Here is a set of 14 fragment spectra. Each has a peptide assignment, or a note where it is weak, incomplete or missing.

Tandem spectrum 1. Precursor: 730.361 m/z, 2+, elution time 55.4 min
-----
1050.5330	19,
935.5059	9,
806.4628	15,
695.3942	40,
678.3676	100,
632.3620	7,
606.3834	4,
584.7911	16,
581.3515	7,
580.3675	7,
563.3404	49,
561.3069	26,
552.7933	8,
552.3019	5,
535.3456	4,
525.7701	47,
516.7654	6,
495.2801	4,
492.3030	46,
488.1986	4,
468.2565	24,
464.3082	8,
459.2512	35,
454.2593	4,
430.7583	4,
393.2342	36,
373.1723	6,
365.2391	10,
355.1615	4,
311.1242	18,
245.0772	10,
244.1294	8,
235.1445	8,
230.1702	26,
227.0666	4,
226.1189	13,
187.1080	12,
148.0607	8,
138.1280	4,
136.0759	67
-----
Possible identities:
1) YVADK[+229.1629]EDVYE (confident)
Molecular formula: C63[13C]4H99N12[15N]O23
Matched peaks:
| m/z | ion |
|---|---|
| 148.0607 | y1 |
| 311.1242 | y2 |
| 806.4628 | b5 |
| 935.5059 | b6 |
| 468.2565 | b6++ |
| 1050.5330 | b7 |
| 525.7701 | b7++ |
| 459.2512 | b6-H2O++ |
| 516.7654 | b7-H2O++ |
| 235.1445 | a2 |
| 136.0759 | imm(Y) |
| 230.1702 | whole tag |

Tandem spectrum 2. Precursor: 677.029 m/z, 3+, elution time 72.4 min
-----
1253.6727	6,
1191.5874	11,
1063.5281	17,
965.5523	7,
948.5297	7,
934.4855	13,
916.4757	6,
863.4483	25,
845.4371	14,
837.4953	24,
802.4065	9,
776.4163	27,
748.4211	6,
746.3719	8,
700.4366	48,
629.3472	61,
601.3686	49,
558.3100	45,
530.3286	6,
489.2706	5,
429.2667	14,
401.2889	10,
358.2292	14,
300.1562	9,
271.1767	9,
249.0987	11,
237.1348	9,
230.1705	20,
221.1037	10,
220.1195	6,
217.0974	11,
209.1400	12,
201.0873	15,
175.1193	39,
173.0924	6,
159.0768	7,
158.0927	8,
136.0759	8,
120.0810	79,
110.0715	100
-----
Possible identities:
1) [+229.1629]-QAEAFSAEQHVAEILR as its M+1 isotope (confident)
Molecular formula: C86[13C]4H143N24[15N]O28
Matched peaks:
| m/z | ion |
|---|---|
| 175.1193 | y1 |
| 401.2889 | y3 |
| 530.3286 | y4 |
| 601.3686 | y5 |
| 700.4366 | y6 |
| 837.4953 | y7 |
| 965.5523 | y8 |
| 358.2292 | b1 |
| 429.2667 | b2 |
| 558.3100 | b3 |
| 629.3472 | b4 |
| 776.4163 | b5 |
| 863.4483 | b6 |
| 934.4855 | b7 |
| 1063.5281 | b8 |
| 1191.5874 | b9 |
| 158.0927 | y1-NH3 |
| 271.1767 | y2-NH3 |
| 948.5297 | y8-NH3 |
| 845.4371 | b6-H2O |
| 916.4757 | b7-H2O |
| 748.4211 | a5 |
| 159.0768 | int. SA |
| 173.0924 | int. AE-CO |
| 201.0873 | int. AE |
| 209.1400 | int. HV-CO |
| 237.1348 | int. HV |
| 300.1562 | int. VAE |
| 110.0715 | imm(H) |
| 120.0810 | imm(F) |
| 230.1705 | whole tag |

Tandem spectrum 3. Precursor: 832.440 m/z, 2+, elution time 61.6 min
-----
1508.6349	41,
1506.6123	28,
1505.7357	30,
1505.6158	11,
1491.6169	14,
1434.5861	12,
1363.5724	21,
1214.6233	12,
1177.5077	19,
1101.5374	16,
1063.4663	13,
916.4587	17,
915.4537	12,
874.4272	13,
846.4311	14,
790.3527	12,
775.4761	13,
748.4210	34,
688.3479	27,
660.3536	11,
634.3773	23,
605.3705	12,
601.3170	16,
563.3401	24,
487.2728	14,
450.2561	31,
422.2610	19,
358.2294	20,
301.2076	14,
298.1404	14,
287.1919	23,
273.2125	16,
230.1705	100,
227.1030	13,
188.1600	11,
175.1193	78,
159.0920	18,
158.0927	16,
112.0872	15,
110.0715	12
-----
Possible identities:
1) [+229.1629]-GYLANPEAISQDR as its M+1 isotope (confident)
Molecular formula: C69[13C]4H116N19[15N]O24
Matched peaks:
| m/z | ion |
|---|---|
| 175.1193 | y1 |
| 915.4537 | y8 |
| 287.1919 | b1 |
| 450.2561 | b2 |
| 563.3401 | b3 |
| 634.3773 | b4 |
| 748.4210 | b5 |
| 158.0927 | y1-NH3 |
| 422.2610 | a2 |
| 298.1404 | int. PEA |
| 112.0872 | imm(R-NH3) |
| 230.1705 | whole tag |
| 916.4587 | y8 iso1 |

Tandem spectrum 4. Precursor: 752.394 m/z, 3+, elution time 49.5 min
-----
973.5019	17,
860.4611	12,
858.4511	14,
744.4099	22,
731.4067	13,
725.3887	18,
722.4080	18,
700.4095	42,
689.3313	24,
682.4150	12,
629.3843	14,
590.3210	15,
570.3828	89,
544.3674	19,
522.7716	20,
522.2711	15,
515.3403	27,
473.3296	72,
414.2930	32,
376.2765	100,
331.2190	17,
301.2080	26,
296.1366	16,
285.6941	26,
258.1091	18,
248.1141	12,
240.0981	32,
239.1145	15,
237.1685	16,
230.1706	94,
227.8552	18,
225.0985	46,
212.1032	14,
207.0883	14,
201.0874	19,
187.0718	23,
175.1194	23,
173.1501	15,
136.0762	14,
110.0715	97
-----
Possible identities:
1) [+229.1629]-ALTNN[+0.9840]NNAGEAEQQPPK[+229.1629] (fairly confident)
Molecular formula: C89[13C]8H157N25[15N]2O34
Matched peaks:
| m/z | ion |
|---|---|
| 376.2765 | y1 |
| 473.3296 | y2 |
| 237.1685 | y2++ |
| 570.3828 | y3 |
| 285.6941 | y3++ |
| 301.2080 | b1 |
| 414.2930 | b2 |
| 515.3403 | b3 |
| 629.3843 | b4 |
| 744.4099 | b5 |
| 858.4511 | b6 |
| 240.0981 | int. AGE-H2O |
| 258.1091 | int. AGE |
| 230.1706 | whole tag |

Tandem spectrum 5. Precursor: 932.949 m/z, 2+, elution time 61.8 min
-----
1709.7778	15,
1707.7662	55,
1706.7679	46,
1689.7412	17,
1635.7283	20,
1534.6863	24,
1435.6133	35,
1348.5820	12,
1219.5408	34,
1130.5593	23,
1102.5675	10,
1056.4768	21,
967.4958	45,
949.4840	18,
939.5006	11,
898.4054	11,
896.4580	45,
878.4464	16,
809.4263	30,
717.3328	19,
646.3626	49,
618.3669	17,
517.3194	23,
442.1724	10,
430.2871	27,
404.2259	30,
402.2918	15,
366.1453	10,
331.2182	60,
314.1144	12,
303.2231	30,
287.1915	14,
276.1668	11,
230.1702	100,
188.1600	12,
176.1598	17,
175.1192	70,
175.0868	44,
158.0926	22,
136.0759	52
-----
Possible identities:
1) [+229.1629]-TVSEYSAYW[+15.9949]EQTR (leaning)
Matched peaks:
| m/z | ion |
|---|---|
| 175.1192 | y1 |
| 276.1668 | y2 |
| 404.2259 | y3 |
| 898.4054 | y6 |
| 1056.4768 | y8 |
| 1219.5408 | y9 |
| 1348.5820 | y10 |
| 1435.6133 | y11 |
| 1534.6863 | y12 |
| 331.2182 | b1 |
| 430.2871 | b2 |
| 517.3194 | b3 |
| 646.3626 | b4 |
| 809.4263 | b5 |
| 896.4580 | b6 |
| 967.4958 | b7 |
| 1130.5593 | b8 |
| 158.0926 | y1-NH3 |
| 717.3328 | y5-H2O |
| 878.4464 | b6-H2O |
| 949.4840 | b7-H2O |
| 303.2231 | a1 |
| 402.2918 | a2 |
| 618.3669 | a4 |
| 939.5006 | a7 |
| 1102.5675 | a8 |
| 366.1453 | int. YW[+15.9949] |
| 136.0759 | imm(Y) |
| 230.1702 | whole tag |

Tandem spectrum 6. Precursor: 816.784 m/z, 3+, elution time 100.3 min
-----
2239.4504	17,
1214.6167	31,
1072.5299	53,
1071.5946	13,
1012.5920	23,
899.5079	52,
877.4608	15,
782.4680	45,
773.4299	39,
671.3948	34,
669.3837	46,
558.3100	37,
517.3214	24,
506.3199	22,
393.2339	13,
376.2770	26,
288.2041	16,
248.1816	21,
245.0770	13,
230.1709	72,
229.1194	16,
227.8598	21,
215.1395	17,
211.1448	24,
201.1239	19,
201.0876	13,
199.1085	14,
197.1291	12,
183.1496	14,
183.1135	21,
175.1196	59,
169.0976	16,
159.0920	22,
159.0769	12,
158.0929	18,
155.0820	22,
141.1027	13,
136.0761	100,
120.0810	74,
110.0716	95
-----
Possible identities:
1) [+229.1629]-AGAEILDLLLHPAEAASEELR as its M+1 isotope (fairly confident)
Molecular formula: C105[13C]4H180N27[15N]O35
Matched peaks:
| m/z | ion |
|---|---|
| 175.1196 | y1 |
| 288.2041 | y2 |
| 1072.5299 | y10 |
| 558.3100 | b4 |
| 671.3948 | b5 |
| 899.5079 | b7 |
| 1012.5920 | b8 |
| 158.0929 | y1-NH3 |
| 110.0716 | imm(H) |
| 230.1709 | whole tag |

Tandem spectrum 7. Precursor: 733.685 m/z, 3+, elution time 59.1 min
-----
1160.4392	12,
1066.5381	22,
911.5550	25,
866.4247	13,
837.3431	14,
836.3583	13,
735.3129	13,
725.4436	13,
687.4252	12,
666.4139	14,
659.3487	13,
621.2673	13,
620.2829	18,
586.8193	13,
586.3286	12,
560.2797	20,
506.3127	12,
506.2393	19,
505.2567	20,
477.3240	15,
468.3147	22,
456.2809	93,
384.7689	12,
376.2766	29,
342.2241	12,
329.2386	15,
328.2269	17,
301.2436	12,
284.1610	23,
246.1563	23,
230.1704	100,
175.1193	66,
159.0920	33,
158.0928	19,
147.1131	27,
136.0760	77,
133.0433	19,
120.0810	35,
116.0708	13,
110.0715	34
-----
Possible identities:
1) [+229.1629]-RVPTIDQ[+0.9840]C[+57.0215]YTDDAVC[+57.0215]R (doubtful)
Matched peaks:
| m/z | ion |
|---|---|
| 175.1193 | y1 |
| 505.2567 | y4 |
| 620.2829 | y5 |
| 735.3129 | y6 |
| 836.3583 | y7 |
| 342.2241 | b4++ |
| 911.5550 | b6 |
| 456.2809 | b6++ |
| 158.0928 | y1-NH3 |
| 468.3147 | b2-NH3 |
| 666.4139 | b4-NH3 |
| 133.0433 | imm(C(cam)) |
| 136.0760 | imm(Y) |
| 230.1704 | whole tag |

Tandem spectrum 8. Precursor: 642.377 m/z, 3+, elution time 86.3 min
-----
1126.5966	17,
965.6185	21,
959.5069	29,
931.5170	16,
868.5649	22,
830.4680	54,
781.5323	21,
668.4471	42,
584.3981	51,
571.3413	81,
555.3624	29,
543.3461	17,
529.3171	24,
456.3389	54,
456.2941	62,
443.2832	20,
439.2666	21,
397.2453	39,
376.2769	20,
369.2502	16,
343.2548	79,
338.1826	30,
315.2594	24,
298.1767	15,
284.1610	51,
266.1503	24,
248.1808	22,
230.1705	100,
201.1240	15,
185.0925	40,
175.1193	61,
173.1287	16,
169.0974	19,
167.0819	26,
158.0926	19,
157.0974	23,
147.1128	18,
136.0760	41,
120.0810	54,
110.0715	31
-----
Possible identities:
1) [+229.1629]-LLQMDEPSIIVPALR as its M+1 isotope (confident)
Molecular formula: C84[13C]4H151N20[15N]O24S
Matched peaks:
| m/z | ion |
|---|---|
| 175.1193 | y1 |
| 456.2941 | y4 |
| 555.3624 | y5 |
| 668.4471 | y6 |
| 781.5323 | y7 |
| 868.5649 | y8 |
| 965.6185 | y9 |
| 343.2548 | b1 |
| 456.3389 | b2 |
| 584.3981 | b3 |
| 830.4680 | b5 |
| 959.5069 | b6 |
| 158.0926 | y1-NH3 |
| 439.2666 | y4-NH3 |
| 315.2594 | a1 |
| 931.5170 | a6 |
| 157.0974 | int. PS-CO |
| 167.0819 | int. PS-H2O |
| 169.0974 | int. PA |
| 173.1287 | int. SI-CO |
| 185.0925 | int. PS |
| 201.1240 | int. SI |
| 298.1767 | int. PSI |
| 230.1705 | whole tag |

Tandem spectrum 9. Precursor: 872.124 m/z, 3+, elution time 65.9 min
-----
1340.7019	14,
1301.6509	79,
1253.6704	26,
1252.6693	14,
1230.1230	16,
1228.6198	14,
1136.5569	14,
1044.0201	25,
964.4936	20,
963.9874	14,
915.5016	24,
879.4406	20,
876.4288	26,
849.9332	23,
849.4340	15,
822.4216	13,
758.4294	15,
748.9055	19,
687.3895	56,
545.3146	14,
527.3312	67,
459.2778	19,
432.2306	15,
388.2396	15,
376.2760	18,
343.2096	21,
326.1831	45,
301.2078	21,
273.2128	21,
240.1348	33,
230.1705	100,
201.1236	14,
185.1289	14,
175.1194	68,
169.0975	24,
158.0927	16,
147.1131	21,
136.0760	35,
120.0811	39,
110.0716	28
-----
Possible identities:
1) [+229.1629]-ASALDLDSDRSPGGANITDLAPAR as its M+2 isotope (fairly confident)
Molecular formula: C106[13C]4H183N32[15N]O40
Matched peaks:
| m/z | ion |
|---|---|
| 175.1194 | y1 |
| 343.2096 | y3 |
| 527.3312 | y5 |
| 1252.6693 | y13 |
| 849.4340 | y17++ |
| 301.2078 | b1 |
| 388.2396 | b2 |
| 459.2778 | b3 |
| 687.3895 | b5 |
| 915.5016 | b7 |
| 158.0927 | y1-NH3 |
| 326.1831 | y3-NH3 |
| 273.2128 | a1 |
| 240.1348 | int. APA |
| 230.1705 | whole tag |
| 849.9332 | y17++ iso1 |
| 1253.6704 | y13 iso1 |

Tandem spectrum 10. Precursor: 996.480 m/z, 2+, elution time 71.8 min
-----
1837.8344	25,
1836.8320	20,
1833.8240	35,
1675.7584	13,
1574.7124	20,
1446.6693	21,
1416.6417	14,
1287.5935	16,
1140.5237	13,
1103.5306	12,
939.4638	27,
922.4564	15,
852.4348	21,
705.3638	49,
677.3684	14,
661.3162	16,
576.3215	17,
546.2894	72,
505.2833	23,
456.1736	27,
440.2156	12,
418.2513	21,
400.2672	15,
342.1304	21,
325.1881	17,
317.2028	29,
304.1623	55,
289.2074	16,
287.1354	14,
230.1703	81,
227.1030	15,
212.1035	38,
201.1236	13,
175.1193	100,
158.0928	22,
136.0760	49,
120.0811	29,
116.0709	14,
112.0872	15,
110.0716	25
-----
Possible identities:
1) [+229.1629]-STSAEFSYVEDIEER as its M+1 isotope (confident)
Molecular formula: C83[13C]4H132N19[15N]O33
Matched peaks:
| m/z | ion |
|---|---|
| 175.1193 | y1 |
| 304.1623 | y2 |
| 546.2894 | y4 |
| 661.3162 | y5 |
| 317.2028 | b1 |
| 418.2513 | b2 |
| 505.2833 | b3 |
| 576.3215 | b4 |
| 705.3638 | b5 |
| 852.4348 | b6 |
| 939.4638 | b7 |
| 158.0928 | y1-NH3 |
| 287.1354 | y2-NH3 |
| 289.2074 | a1 |
| 677.3684 | a5 |
| 112.0872 | imm(R-NH3) |
| 120.0811 | imm(F) |
| 136.0760 | imm(Y) |
| 230.1703 | whole tag |

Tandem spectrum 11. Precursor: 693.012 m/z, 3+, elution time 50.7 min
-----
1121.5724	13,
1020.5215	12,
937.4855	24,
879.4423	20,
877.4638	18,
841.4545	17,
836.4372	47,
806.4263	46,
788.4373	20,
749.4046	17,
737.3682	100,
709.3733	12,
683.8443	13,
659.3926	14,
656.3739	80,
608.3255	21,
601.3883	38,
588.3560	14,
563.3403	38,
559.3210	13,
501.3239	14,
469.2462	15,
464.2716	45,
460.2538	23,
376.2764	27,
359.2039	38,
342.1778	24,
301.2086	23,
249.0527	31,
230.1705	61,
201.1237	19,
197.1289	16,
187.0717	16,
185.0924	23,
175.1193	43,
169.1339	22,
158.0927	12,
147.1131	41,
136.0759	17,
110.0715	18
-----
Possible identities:
1) [+229.1629]-AYVEGGAGDGENAPVTPSR as its M+1 isotope (confident)
Molecular formula: C85[13C]4H139N24[15N]O32
Matched peaks:
| m/z | ion |
|---|---|
| 175.1193 | y1 |
| 359.2039 | y3 |
| 460.2538 | y4 |
| 559.3210 | y5 |
| 656.3739 | y6 |
| 841.4545 | y8 |
| 301.2086 | b1 |
| 464.2716 | b2 |
| 563.3403 | b3 |
| 749.4046 | b5 |
| 806.4263 | b6 |
| 877.4638 | b7 |
| 158.0927 | y1-NH3 |
| 342.1778 | y3-NH3 |
| 169.1339 | int. PV-CO |
| 185.0924 | int. PS |
| 187.0717 | int. EG |
| 197.1289 | int. PV |
| 201.1237 | int. VT |
| 136.0759 | imm(Y) |
| 230.1705 | whole tag |

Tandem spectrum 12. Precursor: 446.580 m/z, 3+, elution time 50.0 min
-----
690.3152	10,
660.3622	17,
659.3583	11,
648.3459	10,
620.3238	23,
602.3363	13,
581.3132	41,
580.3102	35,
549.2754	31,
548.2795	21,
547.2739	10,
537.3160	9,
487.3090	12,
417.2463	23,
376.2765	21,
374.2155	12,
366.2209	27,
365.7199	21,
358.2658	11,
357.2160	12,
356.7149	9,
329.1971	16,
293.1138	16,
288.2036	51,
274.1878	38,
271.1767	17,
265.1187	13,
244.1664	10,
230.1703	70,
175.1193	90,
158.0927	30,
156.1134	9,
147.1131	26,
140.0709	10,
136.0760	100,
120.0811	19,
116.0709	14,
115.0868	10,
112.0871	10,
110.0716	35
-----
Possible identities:
1) K[+229.1629]EDGVYELR (leaning)
2) [+229.1629]-KEDGVYELR (doubtful)
Too few site-determining ions to place the modification firmly.
Matched peaks for the leading candidate:
| m/z | ion |
|---|---|
| 175.1193 | y1 |
| 288.2036 | y2 |
| 417.2463 | y3 |
| 580.3102 | y4 |
| 487.3090 | b2 |
| 602.3363 | b3 |
| 659.3583 | b4 |
| 158.0927 | y1-NH3 |
| 271.1767 | y2-NH3 |
| 112.0871 | imm(R-NH3) |
| 136.0760 | imm(Y) |
| 230.1703 | whole tag |

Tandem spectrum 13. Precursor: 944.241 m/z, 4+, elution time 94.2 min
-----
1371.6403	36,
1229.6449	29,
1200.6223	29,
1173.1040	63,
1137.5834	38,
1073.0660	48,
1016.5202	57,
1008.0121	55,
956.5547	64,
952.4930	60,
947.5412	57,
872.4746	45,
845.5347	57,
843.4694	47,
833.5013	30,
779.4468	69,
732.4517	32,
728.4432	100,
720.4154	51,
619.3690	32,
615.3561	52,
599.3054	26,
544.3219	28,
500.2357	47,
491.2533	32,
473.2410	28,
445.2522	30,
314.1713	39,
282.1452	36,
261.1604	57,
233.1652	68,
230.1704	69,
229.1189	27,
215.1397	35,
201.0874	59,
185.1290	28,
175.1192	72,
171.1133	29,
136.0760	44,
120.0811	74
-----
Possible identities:
1) IFETINPTTAEVIAEIQC[+57.0215]ADK[+229.1629]EDIDIAVQAAR (confident)
Molecular formula: C161[13C]4H270N41[15N]O56S
Matched peaks:
| m/z | ion |
|---|---|
| 175.1192 | y1 |
| 445.2522 | y4 |
| 544.3219 | y5 |
| 615.3561 | y6 |
| 728.4432 | y7 |
| 843.4694 | y8 |
| 956.5547 | y9 |
| 1200.6223 | y11 |
| 779.4468 | y12++ |
| 872.4746 | y14++ |
| 952.4930 | y15++ |
| 1016.5202 | y16++ |
| 1073.0660 | y17++ |
| 1137.5834 | y18++ |
| 1173.1040 | y19++ |
| 1229.6449 | y20++ |
| 261.1604 | b2 |
| 491.2533 | b4 |
| 1008.0121 | y16-NH3++ |
| 473.2410 | b4-H2O |
| 233.1652 | a2 |
| 171.1133 | int. AV |
| 185.1290 | int. IA |
| 201.0874 | int. AE |
| 215.1397 | int. TI |
| 229.1189 | int. EV |
| 314.1713 | int. IAE |
| 500.2357 | int. PTTAE |
| 599.3054 | int. PTTAEV |
| 120.0811 | imm(F) |
| 230.1704 | whole tag |

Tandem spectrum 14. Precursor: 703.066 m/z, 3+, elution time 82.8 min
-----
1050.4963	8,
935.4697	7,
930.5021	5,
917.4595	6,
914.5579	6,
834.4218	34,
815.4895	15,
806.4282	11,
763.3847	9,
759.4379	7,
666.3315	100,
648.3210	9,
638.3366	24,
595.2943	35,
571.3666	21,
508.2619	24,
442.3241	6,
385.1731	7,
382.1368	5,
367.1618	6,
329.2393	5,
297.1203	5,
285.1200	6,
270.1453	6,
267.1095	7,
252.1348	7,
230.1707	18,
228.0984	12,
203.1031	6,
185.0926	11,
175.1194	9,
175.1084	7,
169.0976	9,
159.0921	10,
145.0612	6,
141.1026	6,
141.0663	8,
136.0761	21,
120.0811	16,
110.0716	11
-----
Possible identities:
1) [+229.1629]-VIEPFVVYGNPSLSSIR as its M+1 isotope (confident)
Molecular formula: C95[13C]4H157N22[15N]O27
Matched peaks:
| m/z | ion |
|---|---|
| 175.1194 | y1 |
| 759.4379 | y7 |
| 930.5021 | y9 |
| 329.2393 | b1 |
| 442.3241 | b2 |
| 571.3666 | b3 |
| 815.4895 | b5 |
| 914.5579 | b6 |
| 120.0811 | imm(F) |
| 136.0761 | imm(Y) |
| 230.1707 | whole tag |

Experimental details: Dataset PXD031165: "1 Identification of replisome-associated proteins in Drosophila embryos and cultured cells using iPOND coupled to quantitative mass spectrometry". The sample derives from Drosophila melanogaster. Conditions of this sample: extract: iPOND streptavidin pull-down of EdU-labelled nascent chromatin; multiplexed conditions: EdU pulse and thymidine chase replicates. Digested with trypsin. Precursors were fragmented using HCD.